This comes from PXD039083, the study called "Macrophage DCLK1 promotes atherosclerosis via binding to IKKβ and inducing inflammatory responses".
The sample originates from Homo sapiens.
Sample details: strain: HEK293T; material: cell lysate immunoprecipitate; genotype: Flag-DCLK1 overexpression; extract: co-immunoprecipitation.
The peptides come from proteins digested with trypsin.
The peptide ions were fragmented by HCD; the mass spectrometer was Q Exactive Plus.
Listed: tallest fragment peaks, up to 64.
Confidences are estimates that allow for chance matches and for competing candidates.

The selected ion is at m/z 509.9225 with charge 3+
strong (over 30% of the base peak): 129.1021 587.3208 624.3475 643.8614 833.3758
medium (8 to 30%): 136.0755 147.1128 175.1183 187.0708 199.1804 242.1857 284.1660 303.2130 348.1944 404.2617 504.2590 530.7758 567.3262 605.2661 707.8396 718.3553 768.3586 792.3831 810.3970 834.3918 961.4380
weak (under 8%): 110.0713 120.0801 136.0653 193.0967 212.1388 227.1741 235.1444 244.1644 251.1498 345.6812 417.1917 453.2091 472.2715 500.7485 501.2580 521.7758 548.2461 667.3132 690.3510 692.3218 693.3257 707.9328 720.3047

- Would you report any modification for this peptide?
  The answer is no.

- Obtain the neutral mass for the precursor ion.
  The calculation (m/z − 1.00728) × 3 returns 1526.746 Da.

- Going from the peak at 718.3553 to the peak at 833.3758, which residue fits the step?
  A residue mass of 115.0269, that of aspartate (D), matches the observed gap of 115.0205.

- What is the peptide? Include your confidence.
  IDRFGEDAGYTKR
Conf.: 99%
Close rivals: -

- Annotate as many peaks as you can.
    175.1183 y1+ +R
  303.2130 y2+ +K
  404.2617 y3+ +T
  567.3262 y4+ +Y
  284.1660 y4++
  624.3475 y5+ +G
  348.1944 y6++ +A
  810.3970 y7+ +D
  707.8396 y12++
  718.3553 b6+
  833.3758 b7+ +D
  417.1917 b7++
  961.4380 b9+ +AG
  120.0801 F immonium
  136.0755 Y immonium

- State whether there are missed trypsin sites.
  2 (after R3 and K12).

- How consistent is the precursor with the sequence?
  Error -1.4 ppm vs. calculated m/z 509.9232.